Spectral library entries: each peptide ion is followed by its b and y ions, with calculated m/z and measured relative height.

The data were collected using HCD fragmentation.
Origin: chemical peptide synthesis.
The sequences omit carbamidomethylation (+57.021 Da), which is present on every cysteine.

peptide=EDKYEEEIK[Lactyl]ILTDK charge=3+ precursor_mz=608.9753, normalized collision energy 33
147.113	30	y1
245.077	2	b2
262.140	34	y2
295.181	3	y5++
363.187	72	y3
373.172	9	b3
395.239	12	y6++
451.781	11	y7++
476.271	84	y4
536.235	7	b4
589.356	100	y5
665.278	10	b5
789.472	97	y6
794.320	12	b6
902.556	22	y7
923.363	23	b7
1031.598	7	y8
1036.447	23	b8
1160.641	2	y9
1236.563	6	b9

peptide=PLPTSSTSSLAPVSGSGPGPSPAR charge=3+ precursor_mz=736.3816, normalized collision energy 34
175.119	61	y1
211.144	31	b2
341.188	36	y7++
343.209	14	y3
409.245	11	b4
527.294	16	y5
583.302	18	y13++
583.309	18	b6
584.315	10	y6
681.368	65	y7
738.389	38	y8
825.421	37	y9
858.420	10	b9
882.443	42	y10
969.475	99	y11
1042.542	27	b11
1068.543	26	y12
1165.596	100	y13

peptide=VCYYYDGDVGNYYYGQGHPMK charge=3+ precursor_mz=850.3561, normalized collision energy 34
147.113	24	y1
260.106	100	b2
278.153	13	y2
375.206	68	y3
423.170	24	b3
512.265	7	y4
569.286	23	y5
586.233	5	b4
679.303	3	y11++
697.345	6	y6
754.366	48	y7
757.348	3	y13++
843.372	4	y15++
917.430	59	y8
1036.372	7	b8
1080.493	55	y9
1192.462	4	b10
1243.556	21	y10
1357.599	14	y11
1414.621	44	y12
1513.689	8	y13
1628.716	4	y14
1685.738	6	y15
1800.765	5	y16
1963.828	3	y17

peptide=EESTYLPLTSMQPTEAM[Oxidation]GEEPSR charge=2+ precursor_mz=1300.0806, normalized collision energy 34
175.119	58	y1
259.092	36	b2
359.204	66	y3
488.246	42	y4
674.296	22	y12++
674.310	22	y6
892.383	23	y8
1219.526	100	y11
1347.584	25	y12
1565.657	29	y14
1666.705	32	y15
1876.842	80	y17

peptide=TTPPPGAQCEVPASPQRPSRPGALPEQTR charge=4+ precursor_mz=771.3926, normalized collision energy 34
175.119	36	y1
203.103	4	b2
404.225	6	y3
630.321	4	y5
649.017	11	y18+++
654.855	6	y12++
682.040	15	y19+++
778.397	17	y21+++
821.084	11	y22+++
863.770	12	y24+++
896.121	100	y25+++
928.472	55	y26+++
960.823	14	y27+++
968.516	5	y9
973.022	6	y18++

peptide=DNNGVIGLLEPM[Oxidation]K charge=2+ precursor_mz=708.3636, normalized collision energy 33
147.113	9	y1
230.077	19	b2
294.148	6	y2
344.120	5	b3
391.201	100	y3
401.142	37	b4
500.210	8	b5
520.244	9	y4
613.294	1	b6
633.328	10	y5
746.412	5	y6
783.400	2	b8
803.433	39	y7
916.517	45	y8
1015.586	6	y9
1072.607	7	y10
1186.650	3	y11

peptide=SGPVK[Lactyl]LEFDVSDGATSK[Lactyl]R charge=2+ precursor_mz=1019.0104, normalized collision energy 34
175.119	100	y1
242.114	17	b3
341.182	10	b4
541.298	9	b5
691.373	28	y6
893.432	16	y8
992.501	21	y9
1107.528	20	y10
1254.596	20	y11
1383.639	31	y12
1496.723	27	y13

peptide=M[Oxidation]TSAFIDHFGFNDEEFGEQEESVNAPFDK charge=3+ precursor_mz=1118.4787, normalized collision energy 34
147.113	13	y1
249.090	22	b2
262.140	21	y2
336.122	4	b3
409.208	11	y3
506.261	100	y4
577.298	20	y5
691.341	25	y6
790.409	10	y7
877.441	20	y8
919.398	4	b8
1006.484	16	y9
1066.466	5	b9
1135.527	14	y10
1263.585	6	y11
1392.628	5	y12
1449.649	16	y13
1596.718	7	y14
1757.711	6	b15

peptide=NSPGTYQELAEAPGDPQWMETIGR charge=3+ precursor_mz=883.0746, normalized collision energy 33
175.119	73	y1
202.082	11	b2
232.140	21	y2
446.272	11	y4
559.277	27	y9++
575.315	44	y5
693.827	27	y12++
706.355	37	y6
729.346	8	y13++
877.369	19	b8
892.435	53	y7
990.453	10	b9
1020.493	12	y8
1117.546	100	y9
1261.570	11	b12
1386.647	40	y12